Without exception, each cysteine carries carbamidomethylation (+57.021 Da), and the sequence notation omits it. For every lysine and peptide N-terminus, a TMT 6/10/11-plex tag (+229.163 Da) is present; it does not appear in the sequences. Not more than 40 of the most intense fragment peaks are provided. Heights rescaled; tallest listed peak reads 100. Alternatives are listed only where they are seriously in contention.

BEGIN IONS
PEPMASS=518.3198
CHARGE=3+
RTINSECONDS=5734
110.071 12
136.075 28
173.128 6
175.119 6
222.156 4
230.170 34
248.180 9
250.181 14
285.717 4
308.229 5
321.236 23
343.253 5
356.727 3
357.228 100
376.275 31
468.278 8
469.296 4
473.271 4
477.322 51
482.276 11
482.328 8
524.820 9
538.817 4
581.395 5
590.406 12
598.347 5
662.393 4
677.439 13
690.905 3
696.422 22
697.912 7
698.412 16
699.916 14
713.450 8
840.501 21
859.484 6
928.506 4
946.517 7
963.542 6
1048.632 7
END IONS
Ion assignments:
b4++	357.228
y2+	477.322
intact tag	230.170
y1+	376.275
imm Y	136.075
b4-NH3+	696.422
y5+	840.501
b2++	250.181
y4+	677.439
y3+	590.406
b6++	482.276
b4+	713.450
b2-NH3+	482.328
b6-NH3+	946.517
b5-NH3+	859.484
b6+	963.542
b1+	343.253
b3-NH3+	581.395
b6-H2O++	473.271
b7++	538.817
Peptide: IRVDYSITK - confident, 99%
Chemical formula: C65[13C]8H123N15[15N]2O19
Calculated mass: 1551.9390 Da
Error: -0.9 ppm
Measured neutral mass: 1551.938 Da
Order taken from the database: V3-D4

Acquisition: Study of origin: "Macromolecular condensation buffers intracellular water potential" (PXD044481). The sample originates from Mus musculus. Conditions of this sample: material: primary lung fibroblasts; tmt channels: control, hypoosmotic, hyperosmotic, low temperature, high temperature (duplicates) mixed in one run. Digestion enzyme: trypsin. Recorded with HCD fragmentation (instrument: Q Exactive).